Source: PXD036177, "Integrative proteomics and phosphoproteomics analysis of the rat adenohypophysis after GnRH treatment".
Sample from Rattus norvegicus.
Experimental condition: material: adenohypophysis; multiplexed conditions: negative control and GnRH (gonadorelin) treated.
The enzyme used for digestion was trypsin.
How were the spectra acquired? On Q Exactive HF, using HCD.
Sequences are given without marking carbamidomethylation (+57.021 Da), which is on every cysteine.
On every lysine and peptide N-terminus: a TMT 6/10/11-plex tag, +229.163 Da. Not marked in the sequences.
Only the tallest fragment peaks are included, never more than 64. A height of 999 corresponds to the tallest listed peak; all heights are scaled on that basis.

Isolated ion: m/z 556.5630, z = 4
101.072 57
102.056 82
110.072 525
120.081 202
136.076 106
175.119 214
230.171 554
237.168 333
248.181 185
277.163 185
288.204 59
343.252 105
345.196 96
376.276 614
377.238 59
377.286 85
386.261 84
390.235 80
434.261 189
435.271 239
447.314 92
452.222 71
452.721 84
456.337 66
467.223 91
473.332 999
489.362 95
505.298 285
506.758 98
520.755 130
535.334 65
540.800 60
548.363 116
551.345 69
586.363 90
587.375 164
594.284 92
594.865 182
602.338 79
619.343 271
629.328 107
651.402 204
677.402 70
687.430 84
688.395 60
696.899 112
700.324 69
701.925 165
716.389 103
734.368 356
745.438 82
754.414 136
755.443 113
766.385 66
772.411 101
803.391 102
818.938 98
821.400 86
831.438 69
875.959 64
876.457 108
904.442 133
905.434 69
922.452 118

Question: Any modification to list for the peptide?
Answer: No, none to report.

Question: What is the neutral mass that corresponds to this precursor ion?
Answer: The expression (m/z − 1.00728) × 4 evaluates to 2222.223 Da.

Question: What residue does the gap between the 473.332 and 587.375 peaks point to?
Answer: Gap 114.043: asparagine (N), residue mass 114.043.

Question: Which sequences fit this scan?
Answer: {"FGANDSTLKDENPK": "confident, 99%"}

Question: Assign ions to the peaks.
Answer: 473.332 (y2) | 376.276 (y1) | 230.171 (tag ion) | 734.368 (b5) | 237.168 (y2²⁺) | 505.298 (b3) | 619.343 (b4) | 651.402 (y7²⁺) | 120.081 (F immonium) | 434.261 (b2) | 594.865 (y6²⁺) | 701.925 (y8²⁺) | 587.375 (y3) | 754.414 (b10²⁺) | 904.442 (b7-H2O) | 922.452 (b7) | 696.899 (b9²⁺) | 876.457 (b12²⁺ iso1) | 803.391 (b6-H2O) | 818.938 (b11²⁺) | 821.400 (b6) | 687.430 (TLKD internal) | 102.056 (E immonium) | 745.438 (y9²⁺) | 602.338 (KDE internal) | 905.434 (b7-NH3) | 831.438 (y5) | 875.959 (b12²⁺) | 688.395 (b9-NH3²⁺) | 377.238 (b1)

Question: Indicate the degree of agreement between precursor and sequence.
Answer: The deviation from the calculated m/z of 556.5611 is +3.5 ppm.